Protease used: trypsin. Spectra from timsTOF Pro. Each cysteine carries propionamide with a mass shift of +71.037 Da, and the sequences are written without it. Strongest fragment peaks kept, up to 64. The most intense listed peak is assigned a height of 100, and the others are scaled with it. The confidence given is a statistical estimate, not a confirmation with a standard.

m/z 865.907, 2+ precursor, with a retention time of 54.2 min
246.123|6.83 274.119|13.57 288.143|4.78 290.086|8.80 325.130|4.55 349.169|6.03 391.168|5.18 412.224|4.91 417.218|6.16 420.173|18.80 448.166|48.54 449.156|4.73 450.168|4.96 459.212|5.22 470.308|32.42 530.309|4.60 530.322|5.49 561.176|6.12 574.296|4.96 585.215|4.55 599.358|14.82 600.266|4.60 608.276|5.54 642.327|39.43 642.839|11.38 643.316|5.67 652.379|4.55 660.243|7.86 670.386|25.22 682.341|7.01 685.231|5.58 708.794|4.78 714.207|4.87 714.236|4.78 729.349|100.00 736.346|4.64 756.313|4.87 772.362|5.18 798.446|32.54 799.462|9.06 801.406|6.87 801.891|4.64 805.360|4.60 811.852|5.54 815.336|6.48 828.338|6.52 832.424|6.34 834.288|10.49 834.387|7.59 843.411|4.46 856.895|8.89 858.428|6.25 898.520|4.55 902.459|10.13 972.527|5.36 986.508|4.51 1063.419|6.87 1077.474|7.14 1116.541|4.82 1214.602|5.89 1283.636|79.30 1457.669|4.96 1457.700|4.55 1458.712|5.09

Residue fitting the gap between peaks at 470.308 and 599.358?
The observed gap, 129.050, agrees with the residue mass of glutamate (E), 129.043.

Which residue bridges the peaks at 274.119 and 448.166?
Observed difference: 174.047. Matching residue: cysteine (C) with propionamide. Residue mass: 174.046.

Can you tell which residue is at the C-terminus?
R (arginine).

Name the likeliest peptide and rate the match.
1. SWCPDCVQAEPVVR, probability 0.99

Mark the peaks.
a2+	246.123
b2+	274.119
a3+	420.173
b3+	448.166
y4+	470.308
internal-CPDC	561.176
y5+	599.358
y11++	642.327
y6-H2O+	652.379
b5+	660.243
y6+	670.386
y12++	729.349
y7+	798.446
b6+	834.288
p-H2O++	856.895
y11+	1283.636
y12+	1457.700
y12+ M+1	1458.712

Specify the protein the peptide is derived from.
Thioredoxin domain-containing protein 17 (TXNDC17, Q9BRA2), residues 41 to 54.

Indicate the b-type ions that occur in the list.
b2, b3, b5 and b6.